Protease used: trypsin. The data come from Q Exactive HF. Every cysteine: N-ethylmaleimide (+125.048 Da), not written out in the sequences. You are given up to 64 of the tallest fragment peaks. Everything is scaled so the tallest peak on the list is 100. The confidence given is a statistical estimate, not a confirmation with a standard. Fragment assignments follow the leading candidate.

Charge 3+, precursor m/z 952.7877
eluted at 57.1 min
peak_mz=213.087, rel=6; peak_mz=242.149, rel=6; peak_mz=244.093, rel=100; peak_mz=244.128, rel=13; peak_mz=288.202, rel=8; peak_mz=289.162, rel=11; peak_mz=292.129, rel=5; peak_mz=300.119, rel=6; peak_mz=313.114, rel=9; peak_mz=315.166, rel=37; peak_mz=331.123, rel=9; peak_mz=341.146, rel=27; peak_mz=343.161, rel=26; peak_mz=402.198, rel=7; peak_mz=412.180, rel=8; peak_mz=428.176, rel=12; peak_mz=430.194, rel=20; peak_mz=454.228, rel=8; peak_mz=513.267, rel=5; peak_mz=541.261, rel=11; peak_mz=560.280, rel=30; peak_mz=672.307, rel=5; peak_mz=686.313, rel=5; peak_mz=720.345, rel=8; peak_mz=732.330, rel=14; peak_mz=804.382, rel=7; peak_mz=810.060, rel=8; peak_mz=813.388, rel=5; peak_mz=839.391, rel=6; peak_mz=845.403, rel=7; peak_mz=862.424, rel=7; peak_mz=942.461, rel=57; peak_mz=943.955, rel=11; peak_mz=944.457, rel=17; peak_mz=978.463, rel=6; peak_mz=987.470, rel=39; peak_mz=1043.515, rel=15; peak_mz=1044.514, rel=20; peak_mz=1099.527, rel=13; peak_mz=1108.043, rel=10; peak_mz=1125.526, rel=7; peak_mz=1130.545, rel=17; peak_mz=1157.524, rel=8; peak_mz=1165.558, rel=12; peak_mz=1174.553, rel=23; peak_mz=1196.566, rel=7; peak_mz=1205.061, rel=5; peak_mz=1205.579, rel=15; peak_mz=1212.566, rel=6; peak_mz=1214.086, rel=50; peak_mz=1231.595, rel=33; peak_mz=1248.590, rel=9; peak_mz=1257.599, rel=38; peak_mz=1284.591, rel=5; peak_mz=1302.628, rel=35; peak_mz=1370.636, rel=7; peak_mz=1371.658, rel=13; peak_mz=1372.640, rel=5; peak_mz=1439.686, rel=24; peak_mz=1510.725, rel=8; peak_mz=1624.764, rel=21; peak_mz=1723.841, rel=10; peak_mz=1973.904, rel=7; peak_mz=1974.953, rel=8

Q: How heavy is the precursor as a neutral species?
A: The value is 2855.341 Da, the product of (m/z − 1.00728) and 3.

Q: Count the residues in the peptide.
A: A total of 28 residues.

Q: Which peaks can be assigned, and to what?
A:
ion	m/z
b3	244.09
y9	942.46
y23^2	1214.09
y19^2	987.47
y24^2	1257.60
a4	315.17
y13	1302.63
y12	1231.60
y5	560.28
internal-PDQ	341.15
b4	343.16
y14	1439.69
y16	1624.76
b5	430.19
y18^2+i	944.46
y11	1130.55
y23-NH3^2	1205.58
y10	1043.52
y7	732.33
y21-NH3^2	1099.53
internal-GVS	244.13
internal-SPDQ	428.18
y22^2	1165.56
y18^2	943.96
y2	289.16
internal-PDQIS	541.26
y21^2	1108.04
y17	1723.84
y24-H2O^2	1248.59
y15	1510.73
internal-PDQI	454.23
b5-H2O	412.18
y14^2	720.35
b16-H2O^2	804.38
y17^2	862.42
a5	402.20
y8	845.40
internal-PD	213.09
internal-SPD	300.12
y19-H2O^2	978.46
internal-QI	242.15
y23-H2O^2	1205.06
b16^2	813.39
b26^2	1284.59

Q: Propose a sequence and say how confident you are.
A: DAGVSPDQISYVNAHATSTPLGDAAENR
Confidence in the match: 99%

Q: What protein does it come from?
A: 3-oxoacyl-[acyl-carrier-protein] synthase, mitochondrial (Oxsm, G3V6R7), residues 331 to 358.

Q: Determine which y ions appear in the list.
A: y2, y5, y7, y8, y9, y10, y11, y12, y13, y14, y15, y16, y17, y18, y19, y21, y22, y23 and y24.

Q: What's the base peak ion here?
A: m/z 244.093, ion b3, the first 3 residues (DAG), charge 1+.

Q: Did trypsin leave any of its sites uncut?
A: The peptide contains none.